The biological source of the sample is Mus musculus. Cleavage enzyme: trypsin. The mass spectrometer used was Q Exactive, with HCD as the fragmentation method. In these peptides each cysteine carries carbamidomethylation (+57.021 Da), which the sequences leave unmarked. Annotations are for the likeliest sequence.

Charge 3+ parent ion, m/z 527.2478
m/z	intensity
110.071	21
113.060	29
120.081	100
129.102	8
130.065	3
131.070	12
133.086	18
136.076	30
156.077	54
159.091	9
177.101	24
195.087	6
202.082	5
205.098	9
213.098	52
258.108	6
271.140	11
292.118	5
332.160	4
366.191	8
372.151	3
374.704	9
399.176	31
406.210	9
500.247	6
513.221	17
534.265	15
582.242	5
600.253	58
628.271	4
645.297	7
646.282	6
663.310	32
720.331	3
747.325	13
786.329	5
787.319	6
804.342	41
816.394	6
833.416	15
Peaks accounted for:
- 156.077: y1
- 213.098: y2
- 399.176: y3
- 513.221: y4
- 600.253: y5
- 747.325: y6
- 804.342: y7
- 406.210: b2
- 534.265: b3
- 663.310: b4
- 332.160: b4++
- 833.416: b6
- 195.087: y2-H2O
- 582.242: y5-H2O
- 292.118: y5-NH3++
- 786.329: y7-H2O
- 787.319: y7-NH3
- 645.297: b4-H2O
- 646.282: b4-NH3
- 816.394: b6-NH3
- 177.101: int GF-CO
- 202.082: int SN
- 205.098: int GF
- 258.108: int QE
- 500.247: int K[GG]QE
- 110.071: imm. H
- 120.081: imm. F
- 136.076: imm. Y
- 159.091: imm. W
Peptide matches:
1) YK[GG]QEIGFSNWGH (0.99)
PTMs: a diglycine remnant of ubiquitin on K2
Chemical formula: C72H98N20O21
Calculated mass: 1578.7215 Da
Error: +0.0 ppm
Protein match: Mid1-interacting protein 1 (Mid1ip1, Q9CQ20)
Location: 171-182
Protein's organism: Mus musculus